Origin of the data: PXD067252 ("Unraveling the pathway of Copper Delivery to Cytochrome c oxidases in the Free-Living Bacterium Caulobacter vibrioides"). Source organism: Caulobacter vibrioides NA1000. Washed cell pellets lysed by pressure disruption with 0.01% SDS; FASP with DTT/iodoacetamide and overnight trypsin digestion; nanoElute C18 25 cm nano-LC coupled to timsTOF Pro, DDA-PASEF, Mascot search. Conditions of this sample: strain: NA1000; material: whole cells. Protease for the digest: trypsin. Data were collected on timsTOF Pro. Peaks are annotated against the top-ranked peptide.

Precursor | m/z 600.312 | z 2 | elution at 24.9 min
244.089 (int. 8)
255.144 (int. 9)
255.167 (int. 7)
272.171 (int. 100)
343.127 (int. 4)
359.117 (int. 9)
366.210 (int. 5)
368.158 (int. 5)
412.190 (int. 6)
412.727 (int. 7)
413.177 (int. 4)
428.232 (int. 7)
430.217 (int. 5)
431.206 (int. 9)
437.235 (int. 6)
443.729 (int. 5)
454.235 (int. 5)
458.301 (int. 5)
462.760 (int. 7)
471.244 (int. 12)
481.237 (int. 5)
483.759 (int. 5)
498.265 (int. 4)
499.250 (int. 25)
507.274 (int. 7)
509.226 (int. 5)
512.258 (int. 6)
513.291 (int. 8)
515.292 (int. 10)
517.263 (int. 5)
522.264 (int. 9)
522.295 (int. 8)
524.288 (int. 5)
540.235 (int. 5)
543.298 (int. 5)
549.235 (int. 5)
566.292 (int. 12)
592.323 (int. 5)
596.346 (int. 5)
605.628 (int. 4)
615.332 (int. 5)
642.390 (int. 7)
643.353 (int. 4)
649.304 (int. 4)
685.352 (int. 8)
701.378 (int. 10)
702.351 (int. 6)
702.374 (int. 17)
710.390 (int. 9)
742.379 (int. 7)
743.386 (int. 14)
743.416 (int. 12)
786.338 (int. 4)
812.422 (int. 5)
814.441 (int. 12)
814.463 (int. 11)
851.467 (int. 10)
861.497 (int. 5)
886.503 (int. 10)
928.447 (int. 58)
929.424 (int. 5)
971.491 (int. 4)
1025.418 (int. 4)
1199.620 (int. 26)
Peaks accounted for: 272.171 is y2 +PR, 515.292 is y4 +KD, 701.378 is y5 +W, 814.463 is y6 +L, 507.274 is y9(2+) +GAA, 244.089 is b3 +GEG, 499.250 is b6 +AAL, 928.447 is b9 +WKD, 255.144 is y2-NH3, 498.265 is y4-NH3, 368.158 is b5-H2O, 481.237 is b6-H2O, 1199.620 is precursor
Proposed peptide: GEGAALWKDPR
Confidence: 99%
Close rivals: none found
Chemical formula: C53H82N16O16 | Intensity explained: 44% | Bond coverage: 6 of 10 | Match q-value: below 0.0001 | Species: Caulobacter vibrioides | Stretches of unproven order: G1-E2, K8-D9, P10-R11